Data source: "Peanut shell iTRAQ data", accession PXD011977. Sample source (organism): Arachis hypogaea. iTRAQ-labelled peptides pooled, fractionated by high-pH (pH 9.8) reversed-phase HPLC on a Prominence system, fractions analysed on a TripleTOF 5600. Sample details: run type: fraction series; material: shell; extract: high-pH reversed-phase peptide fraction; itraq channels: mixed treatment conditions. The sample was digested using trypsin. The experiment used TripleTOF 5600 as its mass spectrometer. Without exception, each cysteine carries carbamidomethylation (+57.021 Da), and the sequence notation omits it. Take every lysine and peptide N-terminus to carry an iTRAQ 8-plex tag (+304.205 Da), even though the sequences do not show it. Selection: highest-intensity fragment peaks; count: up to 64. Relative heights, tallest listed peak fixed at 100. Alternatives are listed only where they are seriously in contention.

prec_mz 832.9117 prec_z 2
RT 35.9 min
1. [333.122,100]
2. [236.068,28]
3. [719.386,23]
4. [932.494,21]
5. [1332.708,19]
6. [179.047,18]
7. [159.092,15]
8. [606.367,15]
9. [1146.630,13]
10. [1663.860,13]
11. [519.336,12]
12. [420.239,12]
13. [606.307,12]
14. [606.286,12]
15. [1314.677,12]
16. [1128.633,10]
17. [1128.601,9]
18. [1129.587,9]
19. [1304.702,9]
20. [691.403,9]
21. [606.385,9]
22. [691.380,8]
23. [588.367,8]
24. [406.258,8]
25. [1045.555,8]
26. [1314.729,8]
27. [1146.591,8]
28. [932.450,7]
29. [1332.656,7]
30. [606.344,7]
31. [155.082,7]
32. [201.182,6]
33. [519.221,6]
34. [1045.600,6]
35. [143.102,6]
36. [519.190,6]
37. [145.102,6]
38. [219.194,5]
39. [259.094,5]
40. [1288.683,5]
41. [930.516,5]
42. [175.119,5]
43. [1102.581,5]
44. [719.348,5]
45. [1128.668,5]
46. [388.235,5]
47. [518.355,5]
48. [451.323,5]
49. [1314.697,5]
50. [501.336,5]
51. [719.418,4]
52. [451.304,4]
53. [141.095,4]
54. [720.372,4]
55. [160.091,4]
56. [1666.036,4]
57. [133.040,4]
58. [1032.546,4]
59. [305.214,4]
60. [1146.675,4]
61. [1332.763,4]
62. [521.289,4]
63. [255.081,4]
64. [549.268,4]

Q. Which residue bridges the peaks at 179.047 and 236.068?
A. A difference of 57.021 is observed; it matches glycine (G), residue mass 57.021.

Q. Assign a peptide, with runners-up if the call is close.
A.
1) TLSPNDLTWPGC | very high

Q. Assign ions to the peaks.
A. {"y3+": 333.122, "y2+": 236.068, "b6+": 932.494, "b9+": 1332.708, "y1+": 179.047, "imm(W)": 159.092, "b8+": 1146.630, "b2+": 519.336, "b8-H2O+": 1128.633, "b8-NH3+": 1129.587, "a9+": 1304.702, "b3+": 606.385, "b3-H2O+": 588.367, "b1+": 406.258, "internal PG": 155.082, "b7+": 1045.600, "b9-H2O+": 1314.697, "b2-H2O+": 501.336, "tag ion": 305.214}

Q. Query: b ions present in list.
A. b1, b2, b3, b6, b7, b8 and b9.

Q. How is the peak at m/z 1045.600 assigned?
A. The peak at m/z 1045.600 is b7+: the first 7 residues (TLSPNDL), charge 1+.